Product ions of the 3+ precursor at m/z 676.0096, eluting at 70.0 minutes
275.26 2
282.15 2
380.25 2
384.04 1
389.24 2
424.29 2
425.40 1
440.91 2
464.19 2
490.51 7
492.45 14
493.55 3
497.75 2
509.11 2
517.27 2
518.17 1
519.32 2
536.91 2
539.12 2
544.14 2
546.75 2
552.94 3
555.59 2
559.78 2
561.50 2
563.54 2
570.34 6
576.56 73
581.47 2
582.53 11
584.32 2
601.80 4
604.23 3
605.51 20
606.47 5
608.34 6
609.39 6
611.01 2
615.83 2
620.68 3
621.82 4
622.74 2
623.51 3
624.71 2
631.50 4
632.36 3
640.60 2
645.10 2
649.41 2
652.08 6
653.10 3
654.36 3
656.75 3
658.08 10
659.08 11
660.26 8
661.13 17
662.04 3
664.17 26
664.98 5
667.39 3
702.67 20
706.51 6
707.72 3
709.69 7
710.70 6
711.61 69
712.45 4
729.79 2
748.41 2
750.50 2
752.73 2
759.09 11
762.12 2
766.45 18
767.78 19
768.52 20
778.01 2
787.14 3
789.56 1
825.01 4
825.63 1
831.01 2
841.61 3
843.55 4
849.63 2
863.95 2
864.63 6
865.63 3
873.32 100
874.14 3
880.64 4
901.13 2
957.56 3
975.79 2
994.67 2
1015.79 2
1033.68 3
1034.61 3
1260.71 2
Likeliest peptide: (pyro)-QAVPLLTTDAPAVGTGM(ox)EQK [very strong]
Chemical formula: C87H144N22O31S | Precursor mass error: -0.9 ppm | Bond coverage: 9 of 19 | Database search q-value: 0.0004 | Neutral mass: 2025.007 Da | Stretches of unproven order: Q1-V3, P4-L5, T8-D9, P11-A12, G14-T15, G16-K20
Identified fragments: 873.32 [y17 2+]; 711.61 [y14 2+]; 702.67 [y14-H2O 2+]; 605.51 [b6]; 767.78 [y15 2+]; 766.45 [y7]; 661.13 [y13 2+]; 492.45 [b5]; 759.09 [y15-H2O 2+]; 608.34 [y5]; 706.51 [b7]; 606.47 [b6 isotope]; 493.55 [b5 isotope]; 552.94 [y11 2+]; 1033.68 [y10]; 581.47 [b12 2+]

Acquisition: enzyme=trypsin. Tandem mass spectra were obtained by CID. MS2 resolution: low (0.5 m/z tolerance).